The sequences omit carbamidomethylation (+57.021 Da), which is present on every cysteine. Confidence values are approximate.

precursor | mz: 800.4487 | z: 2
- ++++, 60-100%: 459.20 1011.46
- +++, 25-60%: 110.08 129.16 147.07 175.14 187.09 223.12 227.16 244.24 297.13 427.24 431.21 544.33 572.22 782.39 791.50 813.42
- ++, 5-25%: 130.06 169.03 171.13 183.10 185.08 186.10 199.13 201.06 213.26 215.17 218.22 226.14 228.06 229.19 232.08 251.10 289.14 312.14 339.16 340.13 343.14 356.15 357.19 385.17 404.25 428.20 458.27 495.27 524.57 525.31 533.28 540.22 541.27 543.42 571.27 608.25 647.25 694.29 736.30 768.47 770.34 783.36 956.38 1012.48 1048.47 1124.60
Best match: QPLHIPTPAQIDAAK, firm, 99%
PTMs: none | Chemical formula: C72H118N20O21 | Calculated monoisotopic mass: 1598.8780 Da | Precursor error: +3.0 ppm | Bond coverage: 9 of 14 | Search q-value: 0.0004 | Observed mass: 1598.883 Da
Peaks accounted for: 459.20 is b4-NH3, 1011.46 is y10, 129.16 is y1-H2O, 572.22 is b5-NH3, 147.07 is y1, 110.08 is immonium H, 791.50 is precursor-H2O^2+, 813.42 is y8, 458.27 is b4-H2O, 289.14 is y3, 1012.48 is y10 13C, 218.22 is y2, 404.25 is y4, 339.16 is b3, 571.27 is b5-H2O, 770.34 is b7-NH3, 1124.60 is y11, 226.14 is b2, 201.06 is y2-NH3

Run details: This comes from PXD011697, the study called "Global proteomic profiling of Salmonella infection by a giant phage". Biological source: Salmonella phage SPN3US. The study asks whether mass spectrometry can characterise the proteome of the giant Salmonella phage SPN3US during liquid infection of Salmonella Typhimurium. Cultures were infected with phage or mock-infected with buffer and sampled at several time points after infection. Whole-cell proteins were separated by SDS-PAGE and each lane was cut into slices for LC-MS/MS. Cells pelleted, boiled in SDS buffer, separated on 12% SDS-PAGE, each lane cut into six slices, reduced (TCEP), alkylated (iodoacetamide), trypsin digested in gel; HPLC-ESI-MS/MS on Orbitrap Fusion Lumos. The digesting enzyme was trypsin. What were the spectra measured on? Orbitrap Fusion Lumos. The fragment scans are low resolution (about ±0.5 m/z).